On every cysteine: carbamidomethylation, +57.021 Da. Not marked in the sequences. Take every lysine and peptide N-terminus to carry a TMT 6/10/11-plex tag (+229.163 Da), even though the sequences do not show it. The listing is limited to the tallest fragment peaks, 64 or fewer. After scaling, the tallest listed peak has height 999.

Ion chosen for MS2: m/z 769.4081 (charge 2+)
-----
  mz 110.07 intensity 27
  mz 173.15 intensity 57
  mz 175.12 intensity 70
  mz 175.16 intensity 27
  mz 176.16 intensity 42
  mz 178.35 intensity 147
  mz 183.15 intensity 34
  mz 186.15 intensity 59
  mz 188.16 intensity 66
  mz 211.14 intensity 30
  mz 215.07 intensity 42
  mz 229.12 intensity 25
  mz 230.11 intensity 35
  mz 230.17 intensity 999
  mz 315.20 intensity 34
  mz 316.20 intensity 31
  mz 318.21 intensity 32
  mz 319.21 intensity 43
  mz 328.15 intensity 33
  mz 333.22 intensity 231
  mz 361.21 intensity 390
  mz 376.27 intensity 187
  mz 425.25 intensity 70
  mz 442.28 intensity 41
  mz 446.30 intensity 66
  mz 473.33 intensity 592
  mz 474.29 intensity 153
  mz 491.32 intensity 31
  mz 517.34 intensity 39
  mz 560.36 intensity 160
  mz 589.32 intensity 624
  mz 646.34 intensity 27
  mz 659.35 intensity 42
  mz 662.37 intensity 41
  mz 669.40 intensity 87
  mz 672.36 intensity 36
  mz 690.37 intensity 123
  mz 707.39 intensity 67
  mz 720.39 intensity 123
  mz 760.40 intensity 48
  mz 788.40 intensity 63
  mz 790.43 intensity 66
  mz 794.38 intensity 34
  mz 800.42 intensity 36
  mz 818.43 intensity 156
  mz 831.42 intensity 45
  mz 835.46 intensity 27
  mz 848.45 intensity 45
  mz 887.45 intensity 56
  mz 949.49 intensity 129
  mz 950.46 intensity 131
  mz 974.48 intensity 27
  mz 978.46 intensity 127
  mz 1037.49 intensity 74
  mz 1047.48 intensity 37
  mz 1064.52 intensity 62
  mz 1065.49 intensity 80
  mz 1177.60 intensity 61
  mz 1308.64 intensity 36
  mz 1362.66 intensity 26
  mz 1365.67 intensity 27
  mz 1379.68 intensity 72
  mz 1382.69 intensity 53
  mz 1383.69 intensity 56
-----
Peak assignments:
| m/z | ion |
|---|---|
| 376.27 | y1 +K |
| 473.33 | y2 +P |
| 560.36 | y3 +S |
| 720.39 | y4 +C |
| 848.45 | y5 +Q |
| 949.49 | y6 +T |
| 1064.52 | y7 +D |
| 1177.60 | y8 +L |
| 361.21 | b1 +M |
| 474.29 | b2 +L |
| 589.32 | b3 +D |
| 690.37 | b4 +T |
| 818.43 | b5 +Q |
| 978.46 | b6 +C |
| 1065.49 | b7 +S |
| 831.42 | y5-17 |
| 672.36 | b4-18 |
| 800.42 | b5-18 |
| 1047.48 | b7-18 |
| 333.22 | a1 |
| 446.30 | a2 |
| 662.37 | a4 |
| 790.43 | a5 |
| 950.46 | a6 |
| 1037.49 | a7 |
| 760.40 | parent-18^2+ |
| 229.12 | LD internal |
| 230.11 | TQ internal |
| 230.17 | cleaved tag |
Proposed sequence: MLDTQCSPK (confidence 99%)
Calculated mass: 1536.8046 Da
Mass error: -1.9 ppm
Intensity explained: 75%
Bond coverage: 8 of 8
Observed mass: 1536.802 Da
Termini: one end was not made by the enzyme

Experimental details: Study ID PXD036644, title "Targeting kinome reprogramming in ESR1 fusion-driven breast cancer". Species in the dataset: Homo sapiens and Mus musculus. Protein cleavage by trypsin. How were the spectra acquired? On LTQ Orbitrap, using HCD.